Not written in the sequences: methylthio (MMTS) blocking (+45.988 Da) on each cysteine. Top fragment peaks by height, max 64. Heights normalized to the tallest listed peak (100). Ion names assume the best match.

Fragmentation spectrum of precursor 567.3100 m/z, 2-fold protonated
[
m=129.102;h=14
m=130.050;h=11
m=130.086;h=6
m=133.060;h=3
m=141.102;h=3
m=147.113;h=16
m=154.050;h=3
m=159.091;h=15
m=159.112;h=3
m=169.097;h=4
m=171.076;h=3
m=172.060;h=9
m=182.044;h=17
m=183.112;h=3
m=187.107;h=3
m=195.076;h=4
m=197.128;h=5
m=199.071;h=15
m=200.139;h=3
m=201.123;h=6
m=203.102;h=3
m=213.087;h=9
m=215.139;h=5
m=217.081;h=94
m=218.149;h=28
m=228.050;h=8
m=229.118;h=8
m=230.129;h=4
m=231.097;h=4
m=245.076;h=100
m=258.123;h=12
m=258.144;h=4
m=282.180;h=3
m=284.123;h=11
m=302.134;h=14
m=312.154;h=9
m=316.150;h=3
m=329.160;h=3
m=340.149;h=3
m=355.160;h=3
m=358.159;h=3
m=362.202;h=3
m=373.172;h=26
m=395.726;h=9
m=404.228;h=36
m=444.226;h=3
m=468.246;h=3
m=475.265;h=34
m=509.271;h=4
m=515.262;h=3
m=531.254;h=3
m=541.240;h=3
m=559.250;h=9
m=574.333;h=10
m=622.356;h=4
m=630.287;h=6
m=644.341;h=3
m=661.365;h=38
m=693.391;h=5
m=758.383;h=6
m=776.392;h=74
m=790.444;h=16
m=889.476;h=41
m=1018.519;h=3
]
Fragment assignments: 147.11 y1 +K; 362.20 y3 +NT; 509.27 y4 +F; 622.36 y5 +L; 693.39 y6 +A; 790.44 y7 +P; 395.73 y7++; 231.10 b2 +ET; 129.10 y1-H2O; 130.09 y1-NH3; 213.09 b2-H2O; 203.10 a2
Ranking:
  ETLPALFNTK (probable)
Explained intensity: 11%
Bonds covered: 7 of 9
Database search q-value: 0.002
Precursor neutral mass: 1132.605 Da
Order not shown by the fragments: E1-T2, N8-T9

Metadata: Derived from Marchantia polymorpha. For digestion, trypsin was used. Measured on Orbitrap Exploris 480 (HCD).